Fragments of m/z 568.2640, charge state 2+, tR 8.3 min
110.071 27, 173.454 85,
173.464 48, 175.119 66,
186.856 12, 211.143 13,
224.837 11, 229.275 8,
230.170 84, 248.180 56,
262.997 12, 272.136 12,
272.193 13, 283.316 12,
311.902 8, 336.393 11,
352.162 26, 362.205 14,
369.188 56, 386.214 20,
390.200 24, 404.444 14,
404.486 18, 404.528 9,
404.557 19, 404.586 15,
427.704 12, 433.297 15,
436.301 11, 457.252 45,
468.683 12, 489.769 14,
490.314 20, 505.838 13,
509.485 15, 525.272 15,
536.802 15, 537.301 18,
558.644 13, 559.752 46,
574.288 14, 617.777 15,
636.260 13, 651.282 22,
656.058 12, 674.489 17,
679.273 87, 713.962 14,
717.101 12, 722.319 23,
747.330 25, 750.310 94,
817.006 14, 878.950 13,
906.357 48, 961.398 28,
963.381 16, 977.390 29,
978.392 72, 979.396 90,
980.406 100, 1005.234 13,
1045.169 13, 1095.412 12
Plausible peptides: {"(tmt)-C(cam)C(cam)EAPNR": "80%"}
Observed mass: 1134.513 Da
Fragment matches:
ion	m/z
b4	750.310
b3	679.273
whole tag	230.170
y1	175.119
y3-17	369.188
parent-17^2+	559.752
y4	457.252
b6	961.398
b1	390.200
a4	722.319
a3	651.282
y3	386.214
a1	362.205
y2-17	272.136

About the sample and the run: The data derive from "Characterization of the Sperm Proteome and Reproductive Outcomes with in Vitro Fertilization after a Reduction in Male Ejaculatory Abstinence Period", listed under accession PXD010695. Sample: Homo sapiens. The study asks why semen from a short ejaculatory abstinence gives better sperm quality and IVF outcomes. Normal men gave a semen sample after 3–7 days of abstinence and a second one after 1–3 hours, and sperm proteomes and protein lysine modifications were compared between the two abstinence periods. The sample: material: sperm from semen; clinical group: normal. Protease used: trypsin. The peptide ions were fragmented by HCD; the mass spectrometer was Orbitrap Fusion.